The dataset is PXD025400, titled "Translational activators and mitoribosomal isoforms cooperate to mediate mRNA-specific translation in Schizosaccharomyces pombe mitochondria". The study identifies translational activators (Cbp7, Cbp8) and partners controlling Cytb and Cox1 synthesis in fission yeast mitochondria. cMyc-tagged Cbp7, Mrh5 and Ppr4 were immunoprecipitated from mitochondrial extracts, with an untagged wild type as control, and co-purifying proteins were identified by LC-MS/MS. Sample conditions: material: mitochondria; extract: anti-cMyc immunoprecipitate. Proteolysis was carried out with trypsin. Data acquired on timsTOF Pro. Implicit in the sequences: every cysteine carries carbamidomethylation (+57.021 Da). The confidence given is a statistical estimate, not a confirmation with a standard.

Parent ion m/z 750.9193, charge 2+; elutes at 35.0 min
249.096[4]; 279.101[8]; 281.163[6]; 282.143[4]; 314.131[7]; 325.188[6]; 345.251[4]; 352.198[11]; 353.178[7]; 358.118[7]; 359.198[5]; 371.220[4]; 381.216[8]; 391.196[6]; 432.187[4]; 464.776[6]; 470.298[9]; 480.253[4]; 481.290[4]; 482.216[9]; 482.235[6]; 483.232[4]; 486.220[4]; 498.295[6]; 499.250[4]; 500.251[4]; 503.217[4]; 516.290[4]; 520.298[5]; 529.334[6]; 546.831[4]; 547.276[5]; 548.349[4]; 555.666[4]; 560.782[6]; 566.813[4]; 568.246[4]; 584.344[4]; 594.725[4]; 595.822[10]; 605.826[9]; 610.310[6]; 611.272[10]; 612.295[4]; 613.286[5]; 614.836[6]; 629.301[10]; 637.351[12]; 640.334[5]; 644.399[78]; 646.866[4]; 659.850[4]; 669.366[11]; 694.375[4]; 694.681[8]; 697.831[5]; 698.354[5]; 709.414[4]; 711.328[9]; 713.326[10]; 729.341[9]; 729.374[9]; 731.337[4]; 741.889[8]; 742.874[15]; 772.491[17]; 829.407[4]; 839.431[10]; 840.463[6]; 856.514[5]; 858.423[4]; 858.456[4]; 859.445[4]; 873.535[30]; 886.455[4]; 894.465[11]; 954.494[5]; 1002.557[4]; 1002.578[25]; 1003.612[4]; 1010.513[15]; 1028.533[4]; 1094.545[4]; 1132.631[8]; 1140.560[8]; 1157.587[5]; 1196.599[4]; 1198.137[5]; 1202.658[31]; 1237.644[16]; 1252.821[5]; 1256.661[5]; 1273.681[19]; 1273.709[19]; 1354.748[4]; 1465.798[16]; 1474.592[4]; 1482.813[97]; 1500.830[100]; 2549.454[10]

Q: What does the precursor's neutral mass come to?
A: Result 1499.824 Da; calc: (m/z − 1.00728) × 2.

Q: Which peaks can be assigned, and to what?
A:
y3 +VVK 345.25
y6 +PTT 644.40
y7 +K 772.49
y8 +T 873.54
y9 +E 1002.58
y11 +AE 1202.66
y12 +A 1273.71
y12++ 637.35
b5 499.25
b7 +ET 729.34
b9 +KP 954.49
b13 1354.75
y5-H2O 529.33
y8-NH3 856.51
y12-NH3 1256.66
b3-H2O 281.16
b3-NH3 282.14
b4-H2O 352.20
b4-NH3 353.18
b5-NH3 482.22
b6-NH3 611.27
b7-H2O 711.33
b8-H2O 839.43
b12-H2O 1237.64
precursor 1500.83
PTTVV internal 498.30

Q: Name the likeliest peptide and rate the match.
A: {"QVAAEETKPTTVVK": 0.99}

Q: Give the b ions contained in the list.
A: b5, b7, b9 and b13.

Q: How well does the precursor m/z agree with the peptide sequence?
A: The m/z calculates to 750.9170, so the error is +3.0 ppm.

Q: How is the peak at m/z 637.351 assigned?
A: You are looking at y12++ at m/z 637.351, which corresponds to the last 12 residues (AAEETKPTTVVK), charge 2+.

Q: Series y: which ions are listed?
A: y3, y6, y7, y8, y9, y11 and y12.